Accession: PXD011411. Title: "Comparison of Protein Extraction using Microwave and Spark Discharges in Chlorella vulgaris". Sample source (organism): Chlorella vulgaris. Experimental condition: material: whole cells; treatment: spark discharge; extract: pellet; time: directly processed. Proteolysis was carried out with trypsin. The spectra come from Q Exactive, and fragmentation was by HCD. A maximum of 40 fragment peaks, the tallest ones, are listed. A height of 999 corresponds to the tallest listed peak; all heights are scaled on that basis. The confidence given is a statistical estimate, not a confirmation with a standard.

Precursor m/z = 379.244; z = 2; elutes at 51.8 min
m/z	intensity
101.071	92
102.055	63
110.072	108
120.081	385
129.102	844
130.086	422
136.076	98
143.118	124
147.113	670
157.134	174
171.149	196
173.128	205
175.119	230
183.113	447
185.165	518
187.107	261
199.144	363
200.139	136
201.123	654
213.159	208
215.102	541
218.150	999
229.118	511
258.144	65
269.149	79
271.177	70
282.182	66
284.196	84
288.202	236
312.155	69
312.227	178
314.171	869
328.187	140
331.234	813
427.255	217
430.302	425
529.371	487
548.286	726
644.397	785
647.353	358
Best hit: LDVVIAK
Probability correct: 0.99
Close rivals: none close
Chemical formula: C35H64N8O10
Theoretical neutral mass: 756.4745 Da
Matched intensity: 74%
Backbone bonds with an ion: 6 of 6
Source protein: Uncharacterized protein (D9Q98_010584, A0A9D4TQP5)
Observed mass: 756.473 Da
Explained peaks:
- y_1-18, 129.102
- y_1-17, 130.086
- y_1, 147.113
- internal VV-28, 171.149
- internal VI-28, 185.165
- internal DV-28, 187.107
- internal VV, 199.144
- y_2-18, 200.139
- a_2, 201.123
- internal VI, 213.159
- internal DV, 215.102
- y_2, 218.150
- b_2, 229.118
- internal VIA, 284.196
- internal VVI, 312.227
- internal DVV, 314.171
- b_3, 328.187
- y_3, 331.234
- b_4, 427.255
- y_4, 430.302
- y_5, 529.371
- y_6, 644.397